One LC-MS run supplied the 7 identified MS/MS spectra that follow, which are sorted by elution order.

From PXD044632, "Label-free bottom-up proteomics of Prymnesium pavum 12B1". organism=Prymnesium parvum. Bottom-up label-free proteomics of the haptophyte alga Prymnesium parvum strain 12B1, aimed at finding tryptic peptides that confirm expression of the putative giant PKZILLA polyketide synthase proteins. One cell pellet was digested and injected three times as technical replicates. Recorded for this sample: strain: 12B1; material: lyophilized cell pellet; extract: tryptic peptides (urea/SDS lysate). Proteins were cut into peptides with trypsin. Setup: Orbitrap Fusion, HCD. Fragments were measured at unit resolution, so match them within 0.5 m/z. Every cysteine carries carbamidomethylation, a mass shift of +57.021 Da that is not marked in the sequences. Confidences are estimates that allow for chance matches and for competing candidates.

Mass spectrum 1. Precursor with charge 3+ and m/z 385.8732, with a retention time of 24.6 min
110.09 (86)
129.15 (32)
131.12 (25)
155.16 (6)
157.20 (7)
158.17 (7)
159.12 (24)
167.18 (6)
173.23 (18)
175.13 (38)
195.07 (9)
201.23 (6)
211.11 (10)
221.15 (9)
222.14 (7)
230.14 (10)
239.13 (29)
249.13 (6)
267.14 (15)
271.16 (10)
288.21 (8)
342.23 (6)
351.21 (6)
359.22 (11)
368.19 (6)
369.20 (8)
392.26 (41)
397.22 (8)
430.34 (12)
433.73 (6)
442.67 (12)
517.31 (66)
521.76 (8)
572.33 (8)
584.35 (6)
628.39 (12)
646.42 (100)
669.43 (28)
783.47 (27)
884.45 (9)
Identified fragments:
- 646.42: y(6)
- 110.09: Imm-H
- 517.31: y(5)
- 392.26: y(7)(2+)
- 175.13: y(1)
- 783.47: y(7)
- 173.23: a(2)
- 430.34: y(4)
- 442.67: y(8)(2+)
- 628.39: y(6)-H2O
- 359.22: y(3)
- 271.16: y(2)-NH3
- 884.45: y(8)
- 288.21: y(2)
- 521.76: y(10)(2+)
- 158.17: y(1)-NH3
- 157.20: y(1)-H2O
- 342.23: y(3)-NH3
- 201.23: b(2)
- 433.73: y(8)-H2O(2+)
Putative peptide: LSATHESAALR
Estimated confidence: secure
Alternatives: none in contention
Modifications: none | Precursor error: -5.7 ppm

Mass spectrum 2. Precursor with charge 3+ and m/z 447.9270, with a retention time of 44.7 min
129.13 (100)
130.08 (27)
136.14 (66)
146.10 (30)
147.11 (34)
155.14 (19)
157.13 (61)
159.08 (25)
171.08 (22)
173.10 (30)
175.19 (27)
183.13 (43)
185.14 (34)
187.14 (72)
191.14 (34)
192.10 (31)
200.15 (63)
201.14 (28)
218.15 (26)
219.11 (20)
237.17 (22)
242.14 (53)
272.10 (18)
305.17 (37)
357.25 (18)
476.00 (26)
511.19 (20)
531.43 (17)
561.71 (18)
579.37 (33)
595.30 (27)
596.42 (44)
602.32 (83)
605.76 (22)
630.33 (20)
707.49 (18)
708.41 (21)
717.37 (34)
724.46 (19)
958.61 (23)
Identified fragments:
- 129.13: y(1)-H2O
- 200.15: b(2)
- 717.37: y(7)
- 147.11: y(1)
- 958.61: y(9)
Putative peptide: AQIAQIAALEVSK
Estimated confidence: probable
Alternatives: none in contention
Modifications: none | Precursor error: -5.4 ppm

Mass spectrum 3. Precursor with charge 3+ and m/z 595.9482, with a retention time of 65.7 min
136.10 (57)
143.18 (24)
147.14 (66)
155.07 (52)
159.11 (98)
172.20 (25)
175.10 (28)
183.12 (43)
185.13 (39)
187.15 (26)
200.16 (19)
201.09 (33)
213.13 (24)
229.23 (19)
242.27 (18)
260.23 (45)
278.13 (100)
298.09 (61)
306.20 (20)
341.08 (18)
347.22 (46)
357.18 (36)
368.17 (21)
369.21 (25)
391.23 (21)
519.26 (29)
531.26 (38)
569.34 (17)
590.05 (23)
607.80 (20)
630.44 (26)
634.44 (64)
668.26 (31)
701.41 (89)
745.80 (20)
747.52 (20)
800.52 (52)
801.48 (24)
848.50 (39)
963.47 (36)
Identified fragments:
- 159.11: Imm-W
- 147.14: y(1)
- 634.44: y(6) or b(11)(2+)
- 298.09: b(3)-NH3
- 347.22: y(3)
- 260.23: y(2)
- 183.12: b(2)-NH3
- 848.50: y(8)
- 963.47: y(9)
- 668.26: b(6)-H2O
- 519.26: y(5)
- 369.21: b(4)-NH3
- 172.20: a(2)
- 590.05: p-H2O(3+)
- 368.17: b(4)-H2O
- 747.52: y(7)
- 607.80: y(11)(2+)
- 200.16: b(2)
- 242.27: y(2)-H2O
Putative peptide: QADAWNHDTIDTASLK
Estimated confidence: secure
Alternatives: none in contention
Modifications: none | Precursor error: -5.7 ppm

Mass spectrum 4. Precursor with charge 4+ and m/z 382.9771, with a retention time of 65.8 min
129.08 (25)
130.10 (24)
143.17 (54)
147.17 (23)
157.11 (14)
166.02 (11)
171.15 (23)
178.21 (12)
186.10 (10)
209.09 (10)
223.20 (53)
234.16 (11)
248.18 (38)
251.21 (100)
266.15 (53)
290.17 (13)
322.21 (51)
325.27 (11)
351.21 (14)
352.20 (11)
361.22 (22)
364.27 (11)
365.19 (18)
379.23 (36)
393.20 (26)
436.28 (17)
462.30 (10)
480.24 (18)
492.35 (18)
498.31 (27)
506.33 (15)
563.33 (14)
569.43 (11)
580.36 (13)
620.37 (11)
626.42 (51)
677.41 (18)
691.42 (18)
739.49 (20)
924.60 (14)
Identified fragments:
- 143.17: a(2)
- 626.42: y(6)
- 248.18: y(2)
- 498.31: y(4)
- 129.08: y(1)-H2O
- 147.17: y(1)
- 171.15: b(2)
- 361.22: y(3)
- 739.49: y(7)
- 492.35: b(5)
- 924.60: y(9)
- 290.17: y(8)(3+)
- 569.43: y(5)
Putative peptide: VAALHLGQLGAHLTK
Estimated confidence: secure
Alternatives: none in contention
Modifications: none | Precursor error: -6.0 ppm

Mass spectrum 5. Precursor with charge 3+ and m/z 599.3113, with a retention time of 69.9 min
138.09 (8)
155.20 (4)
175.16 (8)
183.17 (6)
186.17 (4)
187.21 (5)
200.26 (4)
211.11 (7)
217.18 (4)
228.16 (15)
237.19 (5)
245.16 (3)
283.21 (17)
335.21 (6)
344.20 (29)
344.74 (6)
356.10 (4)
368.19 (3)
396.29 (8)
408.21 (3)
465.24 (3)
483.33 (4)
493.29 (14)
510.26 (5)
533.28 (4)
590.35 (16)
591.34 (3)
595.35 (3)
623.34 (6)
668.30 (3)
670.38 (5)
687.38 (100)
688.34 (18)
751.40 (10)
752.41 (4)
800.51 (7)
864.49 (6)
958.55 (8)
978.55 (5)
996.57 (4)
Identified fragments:
- 687.38: y(6)
- 344.20: y(6)(2+)
- 688.34: y(6) M+1
- 590.35: y(5)
- 228.16: b(2)
- 493.29: b(5)-NH3
- 175.16: y(1)
- 958.55: y(9)
- 800.51: y(7)
- 211.11: b(2)-NH3
- 623.34: b(6)
- 510.26: b(5)
- 670.38: y(6)-NH3
- 978.55: b(10)-H2O
- 200.26: a(2)
- 533.28: y(4)
- 996.57: b(10)
- 591.34: y(5) M+1
Putative peptide: INPGQLSQGTLPGTQER
Estimated confidence: secure
Alternatives: none in contention
Modifications: none | Precursor error: -5.8 ppm

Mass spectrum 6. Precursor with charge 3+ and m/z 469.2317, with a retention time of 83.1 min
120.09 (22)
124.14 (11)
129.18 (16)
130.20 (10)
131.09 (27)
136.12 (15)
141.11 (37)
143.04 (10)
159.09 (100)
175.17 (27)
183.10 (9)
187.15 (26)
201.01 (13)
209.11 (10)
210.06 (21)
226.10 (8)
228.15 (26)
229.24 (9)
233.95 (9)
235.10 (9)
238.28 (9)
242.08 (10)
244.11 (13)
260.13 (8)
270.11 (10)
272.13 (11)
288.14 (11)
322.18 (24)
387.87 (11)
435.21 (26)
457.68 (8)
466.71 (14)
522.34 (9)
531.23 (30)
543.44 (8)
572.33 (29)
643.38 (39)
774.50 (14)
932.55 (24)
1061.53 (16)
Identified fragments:
- 159.09: b(2)
- 643.38: y(5)
- 141.11: b(2)-H2O
- 531.23: b(6) or y(9)(2+)
- 572.33: y(4)
- 175.17: y(1)
- 131.09: a(2)
- 435.21: y(3)
- 228.15: b(3)-H2O
- 322.18: y(2)
- 932.55: y(8)
- 120.09: Imm-F
- 1061.53: y(9)
- 466.71: y(8)(2+)
- 774.50: y(6)
- 387.87: y(6)(2+) or y(10)(3+)
- 522.34: y(9)-H2O(2+)
Putative peptide: GTSVEGTMAHLFR
Estimated confidence: secure
Alternatives: none in contention
Modifications: none | Precursor error: -6.2 ppm

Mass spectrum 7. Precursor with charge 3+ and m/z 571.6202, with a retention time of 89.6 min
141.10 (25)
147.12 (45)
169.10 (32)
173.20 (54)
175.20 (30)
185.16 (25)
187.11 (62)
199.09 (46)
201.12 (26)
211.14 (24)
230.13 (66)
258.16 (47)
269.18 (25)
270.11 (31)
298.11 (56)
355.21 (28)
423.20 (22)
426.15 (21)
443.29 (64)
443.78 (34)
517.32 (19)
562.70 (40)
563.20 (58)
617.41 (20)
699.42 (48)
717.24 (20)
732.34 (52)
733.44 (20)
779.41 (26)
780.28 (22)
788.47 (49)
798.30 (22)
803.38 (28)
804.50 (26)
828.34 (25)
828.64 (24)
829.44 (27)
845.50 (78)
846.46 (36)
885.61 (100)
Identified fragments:
- 732.34: y(6)
- 788.47: y(15)(2+)
- 270.11: y(2)-H2O
- 175.20: y(1)
- 803.38: y(7)
- 779.41: b(8)-H2O or y(15)-H2O(2+)
- 733.44: y(6) M+1
Putative peptide: HAMLDAASIAGLNCLR
Estimated confidence: probable
Alternatives: none in contention
Modifications: only the fixed ones | Precursor error: -6.4 ppm